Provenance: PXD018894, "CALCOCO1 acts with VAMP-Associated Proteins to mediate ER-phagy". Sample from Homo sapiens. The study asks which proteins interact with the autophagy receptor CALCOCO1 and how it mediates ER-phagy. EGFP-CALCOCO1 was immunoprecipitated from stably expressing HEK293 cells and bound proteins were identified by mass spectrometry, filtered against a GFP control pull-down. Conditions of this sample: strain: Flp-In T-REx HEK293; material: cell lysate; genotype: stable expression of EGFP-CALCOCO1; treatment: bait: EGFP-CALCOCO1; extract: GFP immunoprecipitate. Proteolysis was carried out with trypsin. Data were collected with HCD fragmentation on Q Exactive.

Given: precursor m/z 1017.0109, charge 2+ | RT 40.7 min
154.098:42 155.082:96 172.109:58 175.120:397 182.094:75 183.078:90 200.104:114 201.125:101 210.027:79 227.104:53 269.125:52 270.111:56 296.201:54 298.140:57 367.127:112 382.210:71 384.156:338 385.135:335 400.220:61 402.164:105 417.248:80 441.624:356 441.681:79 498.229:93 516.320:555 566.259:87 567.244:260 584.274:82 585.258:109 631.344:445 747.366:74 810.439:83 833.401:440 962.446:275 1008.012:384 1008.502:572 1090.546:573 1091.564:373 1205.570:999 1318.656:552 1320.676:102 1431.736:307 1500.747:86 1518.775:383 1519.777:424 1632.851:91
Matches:
1) QASDLSLIDKESDDVLER (0.99)
PTMs: none; Molecular formula: C84H141N23O35; Calculated monoisotopic mass: 2031.9960 Da; Precursor mass error: +5.5 ppm; Share of listed intensity explained: 80%; Bond coverage: 13 of 17; From protein: Transcription initiation factor TFIID subunit 5 (TAF5, Q15542); Location: 509-526; Species: Homo sapiens
Fragment matches:
* 172.109 = a2
* 175.120 = y1
* 182.094 = b2-H2O
* 183.078 = b2-NH3
* 200.104 = b2
* 201.125 = internal LS
* 269.125 = b3-H2O
* 270.111 = b3-NH3
* 384.156 = b4-H2O
* 385.135 = b4-NH3
* 400.220 = y3-NH3
* 402.164 = b4
* 417.248 = y3
* 516.320 = y4
* 584.274 = b6-H2O
* 585.258 = b6-NH3
* 631.344 = y5
* 810.439 = b8-H2O
* 833.401 = y7
* 962.446 = y8
* 1008.012 = p-H2O^2+
* 1008.502 = p-NH3^2+
* 1090.546 = y9
* 1205.570 = y10
* 1318.656 = y11
* 1431.736 = y12
* 1500.747 = y13-H2O
* 1518.775 = y13
* 1519.777 = y13 M+1